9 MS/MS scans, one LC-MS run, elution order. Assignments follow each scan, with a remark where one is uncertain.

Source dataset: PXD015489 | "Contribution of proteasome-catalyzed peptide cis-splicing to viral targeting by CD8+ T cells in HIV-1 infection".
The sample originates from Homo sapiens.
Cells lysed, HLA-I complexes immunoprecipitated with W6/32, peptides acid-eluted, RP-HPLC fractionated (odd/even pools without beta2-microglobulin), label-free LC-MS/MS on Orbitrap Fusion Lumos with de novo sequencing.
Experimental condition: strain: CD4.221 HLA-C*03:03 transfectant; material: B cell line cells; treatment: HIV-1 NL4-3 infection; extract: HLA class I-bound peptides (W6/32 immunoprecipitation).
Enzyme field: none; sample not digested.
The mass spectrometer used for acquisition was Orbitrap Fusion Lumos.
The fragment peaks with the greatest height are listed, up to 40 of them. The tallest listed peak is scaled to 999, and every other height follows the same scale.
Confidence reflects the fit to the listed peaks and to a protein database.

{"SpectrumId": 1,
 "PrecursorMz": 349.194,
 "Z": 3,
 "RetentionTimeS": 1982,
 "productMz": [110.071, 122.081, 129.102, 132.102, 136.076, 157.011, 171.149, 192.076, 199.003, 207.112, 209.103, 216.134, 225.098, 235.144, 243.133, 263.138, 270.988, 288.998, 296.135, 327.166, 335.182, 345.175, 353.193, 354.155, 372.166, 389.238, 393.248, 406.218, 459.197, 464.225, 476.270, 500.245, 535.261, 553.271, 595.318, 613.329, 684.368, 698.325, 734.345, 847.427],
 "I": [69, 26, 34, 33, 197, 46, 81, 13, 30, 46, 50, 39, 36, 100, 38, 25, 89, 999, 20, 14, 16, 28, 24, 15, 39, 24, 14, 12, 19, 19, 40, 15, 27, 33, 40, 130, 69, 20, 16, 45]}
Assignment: VVYAHSKEL, very high
Modifications: none; Theoretical neutral mass: 1044.5604 Da
Ions assigned: 136.08 -> Imm-Y, 613.33 -> y5, 171.15 -> a2, 684.37 -> y6, 110.07 -> Imm-H, 847.43 -> y7, 595.32 -> y5-18, 476.27 -> y4, 372.17 -> int YAH, 243.13 -> y2-18, 132.10 -> y1, 345.18 -> int SKE, 389.24 -> y3, 353.19 -> int HSK, 296.14 -> int AHS, 459.20 -> int YAHS, 335.18 -> int HSK-18, 327.17 -> int SKE-18

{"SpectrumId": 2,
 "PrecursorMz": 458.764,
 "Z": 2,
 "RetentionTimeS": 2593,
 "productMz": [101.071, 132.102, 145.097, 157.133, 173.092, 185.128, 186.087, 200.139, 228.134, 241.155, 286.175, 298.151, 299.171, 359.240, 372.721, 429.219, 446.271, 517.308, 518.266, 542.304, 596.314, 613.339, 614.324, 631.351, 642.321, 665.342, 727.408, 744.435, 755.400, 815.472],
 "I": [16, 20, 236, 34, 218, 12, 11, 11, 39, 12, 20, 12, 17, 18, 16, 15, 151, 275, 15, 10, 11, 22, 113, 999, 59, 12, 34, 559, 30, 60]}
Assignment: TAINASRAL, very high
Modifications: none; Theoretical neutral mass: 915.5138 Da
Ions assigned: 631.35 -> y6, 744.44 -> y7, 517.31 -> y5, 145.10 -> a2, 173.09 -> b2, 446.27 -> y4, 614.32 -> y6-17, 815.47 -> y8, 228.13 -> int IN, 727.41 -> y7-17, 613.34 -> y6-18, 286.18 -> b3, 132.10 -> y1, 359.24 -> y3, 299.17 -> int AIN, 372.72 -> y7^2, 429.22 -> int NASR, 185.13 -> y2-18, 200.14 -> int IN-28, 186.09 -> int NA

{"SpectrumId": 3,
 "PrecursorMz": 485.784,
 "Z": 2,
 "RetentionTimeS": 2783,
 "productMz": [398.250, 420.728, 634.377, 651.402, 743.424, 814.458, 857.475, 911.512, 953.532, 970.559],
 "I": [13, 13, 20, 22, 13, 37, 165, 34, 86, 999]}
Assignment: RAVAPRMGL, high
Modifications: none; Theoretical neutral mass: 969.5542 Da
Ions assigned: 970.56 -> precursor, 814.46 -> y8, 651.40 -> b6, 634.38 -> b6-17, 398.25 -> b4, 743.42 -> y7

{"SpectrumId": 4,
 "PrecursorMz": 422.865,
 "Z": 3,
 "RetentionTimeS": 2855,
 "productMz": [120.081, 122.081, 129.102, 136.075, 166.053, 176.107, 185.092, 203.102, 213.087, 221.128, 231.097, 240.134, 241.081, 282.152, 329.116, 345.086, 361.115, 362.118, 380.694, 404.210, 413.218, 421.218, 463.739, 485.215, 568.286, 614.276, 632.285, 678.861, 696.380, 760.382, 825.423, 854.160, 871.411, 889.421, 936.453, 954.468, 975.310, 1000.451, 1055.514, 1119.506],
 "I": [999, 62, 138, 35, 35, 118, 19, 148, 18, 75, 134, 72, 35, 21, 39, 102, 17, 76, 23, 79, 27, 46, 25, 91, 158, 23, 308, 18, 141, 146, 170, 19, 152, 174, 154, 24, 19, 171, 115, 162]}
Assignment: FTEEKFRYM(ox), very high
Modifications: oxidation on M9; Theoretical neutral mass: 1265.5751 Da
Ions assigned: 120.08 -> Imm-F, 632.29 -> y4, 889.42 -> y6, 1000.45 -> y7-18, 825.42 -> y6-64, 1119.51 -> y8, 568.29 -> y4-64, 871.41 -> y6-18, 203.10 -> int TE-28, 760.38 -> y5, 696.38 -> y5-64, 231.10 -> int TE, 1055.51 -> y8-64, 485.22 -> y3, 221.13 -> a2, 421.22 -> y3-64, 329.12 -> y2, 166.05 -> y1, 136.08 -> Imm-Y, 954.47 -> y7-64, 614.28 -> y4-18, 380.69 -> y5^2, 213.09 -> int TE-18

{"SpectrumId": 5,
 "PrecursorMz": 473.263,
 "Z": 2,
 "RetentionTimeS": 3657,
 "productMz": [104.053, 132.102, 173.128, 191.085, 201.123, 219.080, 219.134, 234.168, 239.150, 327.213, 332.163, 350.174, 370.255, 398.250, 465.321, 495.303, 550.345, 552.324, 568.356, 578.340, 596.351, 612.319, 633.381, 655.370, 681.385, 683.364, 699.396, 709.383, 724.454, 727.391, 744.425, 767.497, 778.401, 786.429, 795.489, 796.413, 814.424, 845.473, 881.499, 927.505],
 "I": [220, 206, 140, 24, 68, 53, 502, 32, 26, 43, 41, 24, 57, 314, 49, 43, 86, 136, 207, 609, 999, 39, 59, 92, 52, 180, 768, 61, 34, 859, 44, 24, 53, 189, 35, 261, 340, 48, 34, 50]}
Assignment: RAVAPTMSL, very high
Modifications: none; Theoretical neutral mass: 944.5113 Da
Ions assigned: 596.35 -> b6, 727.39 -> b7, 699.40 -> a7, 578.34 -> b6-18, 219.13 -> y2, 814.42 -> b8, 398.25 -> b4, 796.41 -> b8-18, 104.05 -> Imm-M, 568.36 -> a6, 132.10 -> y1, 786.43 -> a8, 201.12 -> y2-18, 709.38 -> b7-18, 370.26 -> a4, 219.08 -> int MS, 327.21 -> b3, 495.30 -> b5, 332.16 -> y3-18, 239.15 -> b5-18^2, 350.17 -> y3, 191.09 -> int MS-28

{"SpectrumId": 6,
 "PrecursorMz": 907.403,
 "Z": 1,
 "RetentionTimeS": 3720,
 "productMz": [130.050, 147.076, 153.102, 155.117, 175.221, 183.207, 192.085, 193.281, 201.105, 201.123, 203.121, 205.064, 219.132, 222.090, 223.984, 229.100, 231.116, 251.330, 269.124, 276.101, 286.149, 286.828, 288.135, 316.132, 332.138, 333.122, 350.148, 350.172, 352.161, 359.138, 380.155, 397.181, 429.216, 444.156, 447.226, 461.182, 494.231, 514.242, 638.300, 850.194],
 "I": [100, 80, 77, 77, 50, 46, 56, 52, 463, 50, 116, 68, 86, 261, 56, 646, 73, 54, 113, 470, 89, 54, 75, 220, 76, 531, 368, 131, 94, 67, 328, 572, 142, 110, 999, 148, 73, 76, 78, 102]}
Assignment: GAM(ox)GQPMSL, very high
Modifications: oxidation on M3; Theoretical neutral mass: 906.3939 Da
Ions assigned: 447.23 -> y4, 397.18 -> b5-64, 333.12 -> b4, 276.10 -> b3, 316.13 -> int PMS, 461.18 -> b5, 429.22 -> y4-18, 350.17 -> y3, 269.12 -> b4-64, 444.16 -> b5-17, 219.13 -> y2, 494.23 -> b6-64, 201.12 -> y2-18

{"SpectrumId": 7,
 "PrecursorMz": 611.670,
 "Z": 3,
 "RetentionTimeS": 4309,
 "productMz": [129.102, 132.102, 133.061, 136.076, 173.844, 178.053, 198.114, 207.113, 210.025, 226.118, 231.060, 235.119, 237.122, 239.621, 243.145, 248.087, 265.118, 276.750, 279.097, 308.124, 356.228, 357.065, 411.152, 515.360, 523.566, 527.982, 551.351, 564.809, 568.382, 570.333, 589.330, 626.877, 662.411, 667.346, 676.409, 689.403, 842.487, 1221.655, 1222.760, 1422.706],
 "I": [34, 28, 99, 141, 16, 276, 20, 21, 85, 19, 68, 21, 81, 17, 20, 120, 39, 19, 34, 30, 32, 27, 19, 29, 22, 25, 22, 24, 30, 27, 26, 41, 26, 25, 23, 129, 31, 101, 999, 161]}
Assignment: NKILVKQSPMLVAYDN, very high
Modifications: none; Theoretical neutral mass: 1831.9866 Da
Ions assigned: 136.08 -> Imm-Y, 248.09 -> y2, 133.06 -> y1, 231.06 -> y2-17, 626.88 -> b11^2, 356.23 -> b3, 568.38 -> b5, 570.33 -> b10^2, 676.41 -> b12^2, 551.35 -> b5-17, 243.15 -> b2, 411.15 -> y3, 226.12 -> b2-17

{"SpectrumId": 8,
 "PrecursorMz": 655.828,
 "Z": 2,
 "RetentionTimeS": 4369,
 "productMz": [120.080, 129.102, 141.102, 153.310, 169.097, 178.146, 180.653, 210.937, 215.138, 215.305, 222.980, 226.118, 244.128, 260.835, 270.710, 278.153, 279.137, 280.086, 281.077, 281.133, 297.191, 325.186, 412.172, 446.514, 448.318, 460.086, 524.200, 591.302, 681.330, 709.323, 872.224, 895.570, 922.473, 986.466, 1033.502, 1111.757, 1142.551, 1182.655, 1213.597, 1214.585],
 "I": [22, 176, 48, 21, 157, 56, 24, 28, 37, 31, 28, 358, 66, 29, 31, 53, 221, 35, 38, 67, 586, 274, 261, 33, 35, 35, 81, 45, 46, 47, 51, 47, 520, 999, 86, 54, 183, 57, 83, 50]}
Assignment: PAGVPM(ox)STYLKM, high
Modifications: oxidation on M6; Theoretical neutral mass: 1309.6410 Da
Ions assigned: 986.47 -> y8, 297.19 -> a4, 922.47 -> y8-64, 226.12 -> b3, 325.19 -> b4, 1142.55 -> y10, 169.10 -> b2, 1033.50 -> b10, 1213.60 -> y11, 278.15 -> y2, 141.10 -> a2, 709.32 -> int PM(ox)STYL

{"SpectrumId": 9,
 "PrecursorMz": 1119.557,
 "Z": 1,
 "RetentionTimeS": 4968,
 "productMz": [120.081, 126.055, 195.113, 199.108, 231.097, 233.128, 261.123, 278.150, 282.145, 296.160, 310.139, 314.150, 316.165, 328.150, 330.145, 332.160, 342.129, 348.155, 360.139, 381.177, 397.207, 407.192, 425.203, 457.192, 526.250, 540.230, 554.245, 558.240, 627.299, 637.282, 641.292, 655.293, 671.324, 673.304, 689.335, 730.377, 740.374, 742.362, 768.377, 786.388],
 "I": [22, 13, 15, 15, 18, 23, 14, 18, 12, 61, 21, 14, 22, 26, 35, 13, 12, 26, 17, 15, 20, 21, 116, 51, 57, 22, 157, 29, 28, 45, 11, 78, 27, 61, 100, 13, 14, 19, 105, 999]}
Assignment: FSVPPTEETL, low
Ions assigned: 786.39 -> y7, 554.25 -> int PPTEE, 425.20 -> int PPTE, 768.38 -> y7-18, 689.34 -> y6, 655.29 -> int PPTEET, 296.16 -> int PPT, 457.19 -> int PTEE, 558.24 -> int PTEET, 671.32 -> y6-18, 328.15 -> int PTE, 120.08 -> Imm-F, 310.14 -> int PTE-18, 278.15 -> int PPT-18, 231.10 -> int TE, 360.14 -> int TEE, 199.11 -> int PT, 195.11 -> int PP, 740.37 -> b7-18, 342.13 -> int TEE-18